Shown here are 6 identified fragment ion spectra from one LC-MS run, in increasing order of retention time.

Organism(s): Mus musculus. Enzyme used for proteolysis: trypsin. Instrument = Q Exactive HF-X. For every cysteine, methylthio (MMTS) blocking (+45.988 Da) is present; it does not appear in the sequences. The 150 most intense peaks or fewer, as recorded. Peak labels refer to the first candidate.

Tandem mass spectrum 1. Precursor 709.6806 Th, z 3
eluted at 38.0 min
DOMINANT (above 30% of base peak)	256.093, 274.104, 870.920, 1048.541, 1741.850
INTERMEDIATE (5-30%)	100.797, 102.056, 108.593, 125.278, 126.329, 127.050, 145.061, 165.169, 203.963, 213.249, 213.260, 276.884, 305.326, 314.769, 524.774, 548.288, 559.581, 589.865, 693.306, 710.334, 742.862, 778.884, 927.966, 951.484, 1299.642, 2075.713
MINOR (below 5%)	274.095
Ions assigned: 102.056 -> E immonium; 127.050 -> b2-H2O; 145.061 -> b2; 256.093 -> b3-H2O; 274.104 -> b3; 524.774 -> y10^2; 742.862 -> y15^2; 870.920 -> y19^2; 951.484 -> y9; 1048.541 -> y10; 1299.642 -> y13
Peptide matches:
1) GSELGGAAGQGGHPPGYTSLASR, good

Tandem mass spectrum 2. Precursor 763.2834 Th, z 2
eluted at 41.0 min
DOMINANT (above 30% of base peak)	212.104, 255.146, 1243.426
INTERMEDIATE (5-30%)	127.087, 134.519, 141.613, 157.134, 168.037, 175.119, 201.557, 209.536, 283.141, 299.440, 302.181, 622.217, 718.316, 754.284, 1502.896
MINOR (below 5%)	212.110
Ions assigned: 127.087 -> a2; 175.119 -> y1; 212.104 -> b3; 255.146 -> a4; 283.141 -> b4; 622.217 -> y10^2; 754.284 -> y6; 1243.426 -> y10
Peptide matches:
1) GPGAPCQDVDECSR, good

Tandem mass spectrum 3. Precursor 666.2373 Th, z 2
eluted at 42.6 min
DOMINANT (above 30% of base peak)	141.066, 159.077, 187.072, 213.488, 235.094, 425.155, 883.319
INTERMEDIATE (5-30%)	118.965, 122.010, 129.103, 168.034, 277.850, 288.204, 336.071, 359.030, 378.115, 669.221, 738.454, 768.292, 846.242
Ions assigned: 129.103 -> y1-H2O; 159.077 -> a2; 187.072 -> b2; 336.071 -> b3; 378.115 -> internal CID; 425.155 -> y3; 669.221 -> y5; 768.292 -> y6; 883.319 -> y7
Peptide matches:
1) GECIDVDECEK, firm

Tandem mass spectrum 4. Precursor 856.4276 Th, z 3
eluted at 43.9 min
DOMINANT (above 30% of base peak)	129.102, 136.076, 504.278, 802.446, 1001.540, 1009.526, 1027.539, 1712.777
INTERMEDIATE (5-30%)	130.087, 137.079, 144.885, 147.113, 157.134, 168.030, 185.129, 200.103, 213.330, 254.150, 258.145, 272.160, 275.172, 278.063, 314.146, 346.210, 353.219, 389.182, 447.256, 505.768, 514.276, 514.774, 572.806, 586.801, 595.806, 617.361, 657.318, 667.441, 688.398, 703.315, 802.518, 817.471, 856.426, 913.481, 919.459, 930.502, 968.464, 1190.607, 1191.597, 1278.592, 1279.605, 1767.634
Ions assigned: 129.102 -> y1-H2O; 130.087 -> y1-NH3; 136.076 -> Y immonium; 137.079 -> Y immonium isotope; 147.113 -> y1; 157.134 -> a2; 185.129 -> b2; 200.103 -> internal QA; 254.150 -> b3-H2O; 258.145 -> y2-NH3; 272.160 -> b3; 275.172 -> y2; 278.063 -> internal CQ; 314.146 -> internal AQN; 346.210 -> y3; 353.219 -> b4-H2O; 447.256 -> y4; 504.278 -> y5; 505.768 -> b11-NH3^2; 514.276 -> b11^2; 514.774 -> b11^2 isotope; 586.801 -> b12-H2O^2; 595.806 -> b12^2; 617.361 -> y6; 688.398 -> y7; 802.446 -> y8; 856.426 -> parent^3; 913.481 -> y9-NH3; 930.502 -> y9; 1001.540 -> y10; 1009.526 -> b11-H2O; 1027.539 -> b11; 1190.607 -> b12; 1278.592 -> y12; 1279.605 -> y12 isotope
Peptide matches:
1) IASVKPSDAGTYVCQAQNALGTAQK, firm

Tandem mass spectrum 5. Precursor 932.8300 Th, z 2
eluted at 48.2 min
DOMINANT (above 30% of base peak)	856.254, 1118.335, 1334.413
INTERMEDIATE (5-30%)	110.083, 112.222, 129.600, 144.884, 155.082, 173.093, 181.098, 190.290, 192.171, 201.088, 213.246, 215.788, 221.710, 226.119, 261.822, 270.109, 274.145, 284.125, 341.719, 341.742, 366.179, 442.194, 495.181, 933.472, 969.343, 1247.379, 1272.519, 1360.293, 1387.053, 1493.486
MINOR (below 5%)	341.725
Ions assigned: 155.082 -> b2-H2O; 173.093 -> b2; 201.088 -> internal AE; 226.119 -> b3-H2O; 442.194 -> b5-H2O; 495.181 -> y4; 856.254 -> y7; 969.343 -> y8; 1118.335 -> y9; 1247.379 -> y10; 1334.413 -> y11
Peptide matches:
1) ATAESASECLPCDCNGR, good

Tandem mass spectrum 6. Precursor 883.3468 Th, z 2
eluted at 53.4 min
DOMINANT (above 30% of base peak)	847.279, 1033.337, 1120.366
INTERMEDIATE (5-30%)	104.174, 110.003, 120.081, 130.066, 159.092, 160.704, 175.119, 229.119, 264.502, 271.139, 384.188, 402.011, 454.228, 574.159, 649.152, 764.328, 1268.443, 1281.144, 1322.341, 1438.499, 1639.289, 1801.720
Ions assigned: 120.081 -> F immonium; 159.092 -> W immonium; 175.119 -> y1; 229.119 -> b2; 271.139 -> internal VGN; 574.159 -> y4; 1033.337 -> y8; 1120.366 -> y9; 1438.499 -> y12
Peptide matches:
1) LDVGNFSWGSECCTR, good